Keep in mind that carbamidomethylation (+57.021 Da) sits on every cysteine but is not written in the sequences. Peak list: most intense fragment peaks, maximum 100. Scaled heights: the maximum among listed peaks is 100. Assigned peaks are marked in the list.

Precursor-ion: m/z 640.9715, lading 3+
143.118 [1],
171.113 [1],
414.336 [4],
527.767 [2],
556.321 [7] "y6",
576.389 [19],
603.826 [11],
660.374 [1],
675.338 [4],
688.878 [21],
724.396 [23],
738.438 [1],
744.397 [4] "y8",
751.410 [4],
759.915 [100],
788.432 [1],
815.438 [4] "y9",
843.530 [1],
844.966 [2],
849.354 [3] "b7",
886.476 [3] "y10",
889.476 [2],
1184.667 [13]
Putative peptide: NNCPYTVWAASTPIGGGR
Match probability: 0.90
Chemical formula: C83H125N25O26S; Calculated mass: 1919.8948 Da; Bonds covered: 5 of 17

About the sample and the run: Protease: trypsin. Recorded on Q Exactive.